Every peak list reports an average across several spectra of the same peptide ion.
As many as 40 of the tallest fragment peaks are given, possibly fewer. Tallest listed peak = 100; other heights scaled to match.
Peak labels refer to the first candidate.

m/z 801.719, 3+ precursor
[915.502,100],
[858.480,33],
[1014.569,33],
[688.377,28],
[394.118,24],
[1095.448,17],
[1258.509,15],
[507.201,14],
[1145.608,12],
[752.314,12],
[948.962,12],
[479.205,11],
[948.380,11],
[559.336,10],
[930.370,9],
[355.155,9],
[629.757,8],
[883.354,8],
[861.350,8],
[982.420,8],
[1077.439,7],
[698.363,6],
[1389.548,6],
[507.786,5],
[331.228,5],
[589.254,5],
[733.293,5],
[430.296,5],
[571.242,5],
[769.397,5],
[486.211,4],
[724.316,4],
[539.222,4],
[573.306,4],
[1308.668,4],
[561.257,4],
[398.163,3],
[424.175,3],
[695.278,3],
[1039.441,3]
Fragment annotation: {"y3": 331.228, "y4": 430.296, "y5": 559.336, "y6": 688.377, "y8": 858.480, "y9": 915.502, "y10": 1014.569, "y10²⁺": 507.786, "y11": 1145.608, "y11²⁺": 573.306, "y12": 1308.668, "y17²⁺": 948.962, "b3": 394.118, "b4": 507.201, "b6": 733.293, "b7": 861.350, "b8": 948.380, "b9": 1095.448, "b10": 1258.509, "b11": 1389.548, "b8-H2O": 930.370, "b9-H2O": 1077.439, "a4": 479.205, "PEQ internal": 355.155, "SFY internal": 398.163, "PEQSF internal": 589.254, "PEQSFY internal": 752.314}
Proposed peptide: YDDLPEQSFYMVGGIEEVIAK
P(correct): 0.99
PTMs: none
Molecular formula: C109H163N23O36S
Monoisotopic mass: 2402.1352 Da
Bond coverage: 14 of 20
Protein: ATP synthase subunit beta, mitochondrial (ATPB, P19023)
Species: Zea mays

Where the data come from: The analysed material came from Zea mays. MS2 fragmentation method: CID.